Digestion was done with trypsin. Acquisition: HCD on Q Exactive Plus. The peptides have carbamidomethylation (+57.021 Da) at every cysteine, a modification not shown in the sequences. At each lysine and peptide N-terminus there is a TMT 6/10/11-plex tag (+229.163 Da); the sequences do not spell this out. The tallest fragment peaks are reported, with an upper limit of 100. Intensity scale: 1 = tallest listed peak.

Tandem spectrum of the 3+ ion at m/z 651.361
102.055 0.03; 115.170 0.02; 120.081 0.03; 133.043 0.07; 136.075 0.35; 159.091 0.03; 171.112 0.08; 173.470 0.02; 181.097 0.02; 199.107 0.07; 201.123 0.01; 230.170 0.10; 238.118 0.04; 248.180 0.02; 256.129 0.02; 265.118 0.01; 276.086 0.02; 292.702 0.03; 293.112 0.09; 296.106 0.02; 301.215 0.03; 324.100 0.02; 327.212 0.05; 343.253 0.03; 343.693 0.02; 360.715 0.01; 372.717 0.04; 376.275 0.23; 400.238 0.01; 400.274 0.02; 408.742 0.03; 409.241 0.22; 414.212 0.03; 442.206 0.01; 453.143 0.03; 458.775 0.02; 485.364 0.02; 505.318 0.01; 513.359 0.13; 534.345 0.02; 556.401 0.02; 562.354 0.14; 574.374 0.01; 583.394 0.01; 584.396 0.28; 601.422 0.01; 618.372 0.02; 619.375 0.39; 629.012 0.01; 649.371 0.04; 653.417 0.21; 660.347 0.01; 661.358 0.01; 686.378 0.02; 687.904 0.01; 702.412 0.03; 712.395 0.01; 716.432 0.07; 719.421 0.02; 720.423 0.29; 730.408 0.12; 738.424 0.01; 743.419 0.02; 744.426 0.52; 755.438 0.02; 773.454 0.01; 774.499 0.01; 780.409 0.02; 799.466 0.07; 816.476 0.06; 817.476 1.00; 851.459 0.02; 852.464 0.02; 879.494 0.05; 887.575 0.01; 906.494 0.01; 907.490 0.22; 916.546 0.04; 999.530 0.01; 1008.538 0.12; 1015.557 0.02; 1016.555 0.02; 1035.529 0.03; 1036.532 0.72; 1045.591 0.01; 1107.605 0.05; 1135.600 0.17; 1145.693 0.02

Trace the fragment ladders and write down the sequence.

From precursor m/z 651.361 and charge 3+, the neutral mass comes to 1951.061 Da.

The y ions, taken from the C-terminus, build up from water plus a proton (19.018):
y1 376.275: +357.257 = K(+229.16)
y2 562.354: +186.079 = W
y3 619.375: +57.021 = G
y4 720.423: +101.048 = T
y5 817.476: +97.053 = P
y6 916.546: +99.070 = V
y7 1045.591: +129.045 = E
Step from the final y ion to the whole peptide (MH+): 906.48 = a gap, not read here

The b ladder begins at 1.007 (a proton) and is read from the N-terminus:
b1 343.253: +342.246 = L/I with the terminal +229.16
b2 400.274: +57.021 = G
b3 513.359: +113.085 = L/I
b4 584.396: +71.037 = A
b5 744.426: +160.030 = C(+57.02)
b6 907.490: +163.064 = Y
b7 1036.532: +129.042 = E
b8 1135.600: +99.068 = V

The matching sequence is LGLACYEVPTGWK, which has a calculated mass of 1951.064 Da. Telling L from I takes more than these masses.

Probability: 0.99
Marked peaks:
y1 376.275
y2 562.354
y3 619.375
y4 720.423
y4^2 360.715
y5 817.476
y5^2 409.241
y6 916.546
y6^2 458.775
y7 1045.591
b1 343.253
b2 400.274
b3 513.359
b4 584.396
b5 744.426
b6 907.490
b7 1036.532
b8 1135.600
y4-H2O 702.412
y5-H2O 799.466
y5-H2O^2 400.238
a3 485.364
a4 556.401
a5 716.432
a6 879.494
a7 1008.538
a8 1107.605
GL internal 171.112
PT-H2O internal 181.097
PT internal 199.107
PTG-H2O internal 238.118
PTG internal 256.129
YE-CO internal 265.118
YE internal 293.112
CY-CO internal 296.106
CY internal 324.100
PTGW internal 442.206
CYE internal 453.143
E immonium 102.055
C(cam) immonium 133.043
Y immonium 136.075
W immonium 159.091
cleaved tag 230.170